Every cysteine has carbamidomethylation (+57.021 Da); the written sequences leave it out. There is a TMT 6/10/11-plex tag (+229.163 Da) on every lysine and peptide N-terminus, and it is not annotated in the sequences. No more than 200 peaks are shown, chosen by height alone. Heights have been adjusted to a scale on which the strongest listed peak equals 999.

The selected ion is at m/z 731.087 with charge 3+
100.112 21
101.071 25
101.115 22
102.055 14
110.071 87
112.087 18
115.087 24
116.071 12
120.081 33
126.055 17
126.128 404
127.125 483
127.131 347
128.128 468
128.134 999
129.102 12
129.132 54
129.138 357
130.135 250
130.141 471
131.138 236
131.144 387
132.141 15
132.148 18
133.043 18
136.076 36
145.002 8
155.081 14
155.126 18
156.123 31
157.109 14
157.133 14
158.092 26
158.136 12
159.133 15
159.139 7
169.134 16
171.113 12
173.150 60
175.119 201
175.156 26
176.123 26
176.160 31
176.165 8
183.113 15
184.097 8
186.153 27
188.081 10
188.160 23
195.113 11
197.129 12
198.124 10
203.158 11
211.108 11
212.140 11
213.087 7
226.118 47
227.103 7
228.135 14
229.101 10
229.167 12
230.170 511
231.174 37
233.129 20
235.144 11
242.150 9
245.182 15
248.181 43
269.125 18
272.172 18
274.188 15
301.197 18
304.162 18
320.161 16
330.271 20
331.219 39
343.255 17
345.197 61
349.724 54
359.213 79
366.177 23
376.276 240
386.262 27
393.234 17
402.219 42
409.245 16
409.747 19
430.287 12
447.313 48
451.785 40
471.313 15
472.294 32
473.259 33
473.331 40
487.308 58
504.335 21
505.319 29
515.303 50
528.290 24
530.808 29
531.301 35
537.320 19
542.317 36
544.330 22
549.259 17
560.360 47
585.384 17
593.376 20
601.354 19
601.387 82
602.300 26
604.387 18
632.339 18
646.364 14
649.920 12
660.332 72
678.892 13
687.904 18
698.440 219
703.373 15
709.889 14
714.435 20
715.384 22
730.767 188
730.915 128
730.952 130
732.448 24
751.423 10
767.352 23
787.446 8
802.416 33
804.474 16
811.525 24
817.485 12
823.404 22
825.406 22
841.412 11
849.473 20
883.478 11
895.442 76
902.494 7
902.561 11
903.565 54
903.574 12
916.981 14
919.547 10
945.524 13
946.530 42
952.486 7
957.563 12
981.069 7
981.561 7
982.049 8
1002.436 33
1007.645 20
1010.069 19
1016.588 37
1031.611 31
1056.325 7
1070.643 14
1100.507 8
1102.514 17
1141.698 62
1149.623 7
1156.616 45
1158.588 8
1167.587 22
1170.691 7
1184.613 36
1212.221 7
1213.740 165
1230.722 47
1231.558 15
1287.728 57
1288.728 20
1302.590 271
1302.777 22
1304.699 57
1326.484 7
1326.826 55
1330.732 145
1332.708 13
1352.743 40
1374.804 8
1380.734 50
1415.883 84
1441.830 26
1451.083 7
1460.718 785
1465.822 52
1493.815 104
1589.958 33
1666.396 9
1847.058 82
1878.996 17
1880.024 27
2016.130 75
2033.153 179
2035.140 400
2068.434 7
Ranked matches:
#1 DQELSPREPVLPPQK	99%
Calculated monoisotopic mass: 2190.2414 Da; Share of listed intensity explained: 52%; Backbone bonds with an ion: 12 of 14; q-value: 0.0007; Precursor neutral mass: 2190.239 Da; Residues whose order the peaks leave open: P6-R7, P9-V10
Identified fragments: 128.134: reporter ion | 230.170: intact tag | 127.125: reporter ion | 130.141: reporter ion | 128.128: reporter ion | 126.128: reporter ion | 131.144: reporter ion | 129.138: reporter ion | 127.131: reporter ion | 130.135: reporter ion | 376.276: y1 | 131.138: reporter ion | 698.440: y4 | 1493.815: b11 | 1847.058: y14 | 601.387: y3 | 345.197: b1 | 487.308: y2-NH3 | 129.132: reporter ion | 349.724: y4++ | 1465.822: a11 | 1380.734: b10 | 1156.616: a8 | 1352.743: a10 | 231.174: intact tag 13C | 1184.613: b8 | 473.259: b2 | 802.416: b5 | 1589.958: y12 | 602.300: b3 | 101.071: immonium Q | 528.290: b7++ | 811.525: y5 | 1167.587: b8-NH3 | 715.384: b4 | 504.335: y2 | 1007.645: y7 | 112.087: immonium R-NH3 | 132.148: reporter ion 13C | 301.197: y3++ | 132.141: reporter ion 13C | 102.055: immonium E

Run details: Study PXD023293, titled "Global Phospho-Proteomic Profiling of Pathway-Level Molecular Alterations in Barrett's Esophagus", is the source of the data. The material is from Homo sapiens. Biopsies lysed in 8 M urea, homogenized, reduced/alkylated, trypsin digested, TMT-11plex labelled and pooled; offline reverse-phase fractionation (discovery cohort); TiO2 phosphopeptide enrichment; Easy nLC 1200 nanoflow LC on Q Exactive HF-X, HCD; MaxQuant search. Experimental condition: material: esophageal biopsy; multiplexed: Barrett's esophagus, paired adjacent normal and non-Barrett's control biopsies. Digested with trypsin. The data come from Q Exactive HF-X. Peaks come from MaxQuant's processed lists, in which most multiply charged fragments are given as 1+.